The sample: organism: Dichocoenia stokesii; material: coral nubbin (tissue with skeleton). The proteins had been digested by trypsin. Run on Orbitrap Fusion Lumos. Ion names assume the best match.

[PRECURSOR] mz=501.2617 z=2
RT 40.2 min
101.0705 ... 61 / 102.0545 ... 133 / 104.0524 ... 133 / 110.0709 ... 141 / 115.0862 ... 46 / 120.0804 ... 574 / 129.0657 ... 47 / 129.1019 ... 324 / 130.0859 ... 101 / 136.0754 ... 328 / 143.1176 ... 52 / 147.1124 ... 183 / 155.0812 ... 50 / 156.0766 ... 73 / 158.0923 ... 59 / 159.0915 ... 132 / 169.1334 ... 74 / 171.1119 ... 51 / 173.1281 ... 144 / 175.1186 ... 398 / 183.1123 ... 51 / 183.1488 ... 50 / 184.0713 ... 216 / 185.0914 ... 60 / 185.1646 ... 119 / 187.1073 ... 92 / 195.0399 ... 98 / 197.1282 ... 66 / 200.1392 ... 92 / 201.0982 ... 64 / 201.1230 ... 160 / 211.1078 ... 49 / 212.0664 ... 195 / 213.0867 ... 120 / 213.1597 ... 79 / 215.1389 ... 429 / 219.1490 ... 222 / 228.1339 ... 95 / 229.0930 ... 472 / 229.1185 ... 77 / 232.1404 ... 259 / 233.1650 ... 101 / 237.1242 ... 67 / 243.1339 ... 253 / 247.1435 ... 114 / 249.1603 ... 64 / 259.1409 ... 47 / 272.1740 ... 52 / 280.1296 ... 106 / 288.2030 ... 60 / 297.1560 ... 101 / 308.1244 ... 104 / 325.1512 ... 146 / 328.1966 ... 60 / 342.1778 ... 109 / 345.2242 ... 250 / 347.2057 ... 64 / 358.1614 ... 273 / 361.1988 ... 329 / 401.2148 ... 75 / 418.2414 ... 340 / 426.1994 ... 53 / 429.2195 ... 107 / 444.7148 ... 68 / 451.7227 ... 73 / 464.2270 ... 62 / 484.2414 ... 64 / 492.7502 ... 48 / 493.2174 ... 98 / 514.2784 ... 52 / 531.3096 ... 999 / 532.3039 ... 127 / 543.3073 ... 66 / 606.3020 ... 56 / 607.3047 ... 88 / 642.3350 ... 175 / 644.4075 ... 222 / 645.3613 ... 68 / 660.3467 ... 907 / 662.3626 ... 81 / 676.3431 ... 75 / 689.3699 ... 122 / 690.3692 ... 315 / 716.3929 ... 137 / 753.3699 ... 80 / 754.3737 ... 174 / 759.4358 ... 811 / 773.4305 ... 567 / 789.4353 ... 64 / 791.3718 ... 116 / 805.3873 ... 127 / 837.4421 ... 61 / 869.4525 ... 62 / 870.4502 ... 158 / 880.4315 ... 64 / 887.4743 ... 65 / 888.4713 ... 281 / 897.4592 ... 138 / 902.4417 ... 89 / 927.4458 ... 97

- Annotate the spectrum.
  102.0545 is immonium E; 158.0923 is y1-NH3; 159.0915 is immonium W; 175.1186 is y1; 201.0982 is a2; 212.0664 is b2-NH3; 229.0930 is b2; 232.1404 is y2; 325.1512 is b3-NH3; 328.1966 is y3-NH3; 342.1778 is b3; 345.2242 is y3; 492.7502 is p-NH3^2+; 514.2784 is y4-NH3; 642.3350 is y5-H2O; 660.3467 is y5; 773.4305 is y6; 870.4502 is y7-NH3; 887.4743 is y7

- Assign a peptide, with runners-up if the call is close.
  NNLEWLGR
Est. probability: 99%
Runners-up: none

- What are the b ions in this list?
  b2 and b3.